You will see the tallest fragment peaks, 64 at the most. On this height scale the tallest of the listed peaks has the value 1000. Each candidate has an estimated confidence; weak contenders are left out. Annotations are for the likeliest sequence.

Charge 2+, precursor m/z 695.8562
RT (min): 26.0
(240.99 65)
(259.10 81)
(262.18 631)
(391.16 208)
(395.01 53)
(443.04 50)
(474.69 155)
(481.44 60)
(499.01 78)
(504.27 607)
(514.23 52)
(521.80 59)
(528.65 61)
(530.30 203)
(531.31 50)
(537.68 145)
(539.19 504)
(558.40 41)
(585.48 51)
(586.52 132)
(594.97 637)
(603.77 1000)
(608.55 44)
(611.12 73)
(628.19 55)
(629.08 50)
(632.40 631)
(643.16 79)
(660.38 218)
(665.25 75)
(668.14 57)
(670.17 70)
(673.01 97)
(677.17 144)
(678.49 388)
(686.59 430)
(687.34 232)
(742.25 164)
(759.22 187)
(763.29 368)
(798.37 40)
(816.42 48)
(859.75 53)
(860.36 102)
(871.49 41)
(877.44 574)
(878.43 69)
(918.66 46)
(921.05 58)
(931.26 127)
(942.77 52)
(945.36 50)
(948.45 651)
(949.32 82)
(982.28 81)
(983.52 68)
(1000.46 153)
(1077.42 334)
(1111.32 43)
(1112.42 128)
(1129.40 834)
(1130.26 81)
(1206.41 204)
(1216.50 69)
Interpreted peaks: 262.18 y2; 391.16 y3; 443.04 b4; 474.69 y8^2; 504.27 y4; 514.23 b5; 530.30 y9-18^2; 539.19 y9^2; 603.77 y10^2; 611.12 b6-17; 628.19 b6; 632.40 y5; 660.38 y11^2; 686.59 precursor-18^2; 742.25 b7-17; 759.22 b7; 763.29 y6; 860.36 y7-17; 877.44 y7; 878.43 y7 isotope; 948.45 y8; 949.32 y8 isotope; 982.28 b9-18; 1000.46 b9; 1077.42 y9; 1112.42 b10-17; 1129.40 b10; 1130.26 b10 isotope; 1206.41 y10; 1216.50 b11
Possible sequences: {"ALEEANMKLESR": "99%"}
Modified residues: none
Error: +4.0 ppm
Share of listed intensity explained: 73%
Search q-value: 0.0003
Protein: Keratin, type I cytoskeletal 23 (KRT23, Q9C075)
Location: 92-103
Species: Homo sapiens
Residues the ladder does not order: none

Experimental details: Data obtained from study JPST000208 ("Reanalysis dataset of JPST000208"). The sample comes from Homo sapiens. The proteins were cleaved with trypsin. MS used: LTQ Orbitrap Velos. Fragment tolerance: 0.5 m/z.